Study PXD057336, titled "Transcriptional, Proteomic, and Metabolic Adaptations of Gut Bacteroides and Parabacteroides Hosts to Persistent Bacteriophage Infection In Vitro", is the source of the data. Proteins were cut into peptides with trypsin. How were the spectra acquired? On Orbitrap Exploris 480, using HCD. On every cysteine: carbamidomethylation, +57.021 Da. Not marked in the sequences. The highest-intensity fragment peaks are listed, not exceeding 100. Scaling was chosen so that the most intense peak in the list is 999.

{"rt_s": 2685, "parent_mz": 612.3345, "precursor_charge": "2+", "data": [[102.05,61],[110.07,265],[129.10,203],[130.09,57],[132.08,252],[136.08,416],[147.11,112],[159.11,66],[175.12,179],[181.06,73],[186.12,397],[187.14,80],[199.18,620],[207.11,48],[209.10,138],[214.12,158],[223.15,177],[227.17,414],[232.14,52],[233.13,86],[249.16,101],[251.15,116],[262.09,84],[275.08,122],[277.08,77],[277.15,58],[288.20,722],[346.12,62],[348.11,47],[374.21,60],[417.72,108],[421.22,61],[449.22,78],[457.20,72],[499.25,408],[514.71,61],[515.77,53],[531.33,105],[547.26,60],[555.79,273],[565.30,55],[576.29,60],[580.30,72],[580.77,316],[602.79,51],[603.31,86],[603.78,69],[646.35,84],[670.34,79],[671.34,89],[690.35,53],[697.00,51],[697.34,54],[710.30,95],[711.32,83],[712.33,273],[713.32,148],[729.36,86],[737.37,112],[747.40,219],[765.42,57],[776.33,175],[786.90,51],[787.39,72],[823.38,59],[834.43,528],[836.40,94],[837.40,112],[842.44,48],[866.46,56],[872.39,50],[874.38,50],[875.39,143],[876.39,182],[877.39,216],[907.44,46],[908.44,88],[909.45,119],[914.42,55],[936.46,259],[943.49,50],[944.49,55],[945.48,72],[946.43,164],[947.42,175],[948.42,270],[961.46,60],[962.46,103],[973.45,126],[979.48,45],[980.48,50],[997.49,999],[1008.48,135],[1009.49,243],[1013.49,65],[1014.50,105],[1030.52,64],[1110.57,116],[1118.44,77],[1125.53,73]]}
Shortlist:
  ILYSTDKDLR (confidence 99%)
Modified residues: none; Calculated monoisotopic mass: 1222.6558 Da; Cleavages seen: 8 of 9; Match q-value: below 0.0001; Measured neutral mass: 1222.654 Da; Residues the ladder does not order: K7-D8
What each peak is: 175.12 -> y1 +R | 288.20 -> y2 +L | 531.33 -> y4 +KD | 646.35 -> y5 +D | 747.40 -> y6 +T | 374.21 -> y6^2+ | 834.43 -> y7 +S | 417.72 -> y7^2+ | 997.49 -> y8 +Y | 499.25 -> y8^2+ | 1110.57 -> y9 +L | 555.79 -> y9^2+ | 227.17 -> b2 +IL | 936.46 -> b8 | 979.48 -> y8-H2O | 199.18 -> a2 | 136.08 -> imm Y | 980.48 -> y8-H2O iso1